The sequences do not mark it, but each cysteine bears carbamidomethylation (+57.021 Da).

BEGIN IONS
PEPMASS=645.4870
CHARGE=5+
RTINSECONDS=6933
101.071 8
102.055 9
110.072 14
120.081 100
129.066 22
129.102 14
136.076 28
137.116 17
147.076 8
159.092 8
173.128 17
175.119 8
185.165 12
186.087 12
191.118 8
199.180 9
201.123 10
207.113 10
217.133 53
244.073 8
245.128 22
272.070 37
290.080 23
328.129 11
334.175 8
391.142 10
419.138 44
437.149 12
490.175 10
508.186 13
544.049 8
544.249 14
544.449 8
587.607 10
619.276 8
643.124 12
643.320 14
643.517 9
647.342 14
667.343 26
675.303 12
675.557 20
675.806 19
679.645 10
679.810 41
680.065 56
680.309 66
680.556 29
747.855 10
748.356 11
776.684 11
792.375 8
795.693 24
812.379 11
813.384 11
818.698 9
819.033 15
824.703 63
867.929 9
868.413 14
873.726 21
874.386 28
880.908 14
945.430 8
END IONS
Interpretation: ECFAPFSGGSFFEHEGRPLCEN[Deamidated]HFHAR (confidence 99%)
Matched intensity: 47%; Backbone bonds with an ion: 14 of 26
Ion assignments: 102.055 a1, 110.072 immonium H, 120.081 immonium F, 175.119 y1, 217.133 PF-CO internal, 245.128 PF internal, 272.070 b2-H2O, 290.080 b2, 334.175 y5++, 419.138 b3-H2O, 437.149 b3, 490.175 b4-H2O, 508.186 b4, 587.607 y14+++, 667.343 y5, 679.645 y16+++, 747.855 y12++, 748.356 y12++ 13C, 776.684 y19+++, 795.693 y20+++, 812.379 y13++, 824.703 y21+++, 873.726 y22+++, 880.908 y14++, 945.430 y15++

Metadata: Sample from Homo sapiens. Experimental condition: material: prostate tissue, FFPE radical prostatectomy; extract: whole cell protein extract, FASP digest; method: super-SILAC spike-in, SAX fractionation, Q Exactive. Proteolysis was carried out with trypsin. Fragmented using HCD.